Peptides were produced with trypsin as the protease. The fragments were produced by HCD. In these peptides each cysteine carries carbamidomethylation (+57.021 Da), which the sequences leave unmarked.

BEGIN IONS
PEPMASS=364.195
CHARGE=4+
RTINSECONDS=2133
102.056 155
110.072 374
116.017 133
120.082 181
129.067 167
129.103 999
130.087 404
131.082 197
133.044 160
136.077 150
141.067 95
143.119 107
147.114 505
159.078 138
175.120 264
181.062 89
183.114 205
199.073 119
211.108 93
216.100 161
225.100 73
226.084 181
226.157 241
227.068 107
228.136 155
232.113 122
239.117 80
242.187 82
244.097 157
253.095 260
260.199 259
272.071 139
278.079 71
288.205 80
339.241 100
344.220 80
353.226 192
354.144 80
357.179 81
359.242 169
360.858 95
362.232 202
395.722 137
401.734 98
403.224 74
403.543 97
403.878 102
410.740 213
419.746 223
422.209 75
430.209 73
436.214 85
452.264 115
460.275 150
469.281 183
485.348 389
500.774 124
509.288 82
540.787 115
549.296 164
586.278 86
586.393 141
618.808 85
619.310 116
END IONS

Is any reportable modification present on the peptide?
No, there is none to report.

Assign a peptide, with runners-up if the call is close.
* LNECVDHTPKLK - 99%

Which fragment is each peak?
imm. E 102.056 | imm. H 110.072 | y1-18 129.103 | y1-17 130.087 | imm. C(cam) 133.044 | y1 147.114 | b2-17 211.108 | b2 228.136 | y2-18 242.187 | y2 260.199 | int(PKL) 339.241 | y6-18(2+) 353.226 | int(DHT) 354.144 | b3 357.179 | y6(2+) 362.232 | y7-18(2+) 410.740 | y7(2+) 419.746 | y8-18(2+) 460.275 | y8(2+) 469.281 | y4 485.348 | y9-17(2+) 540.787 | y9(2+) 549.296 | y5 586.393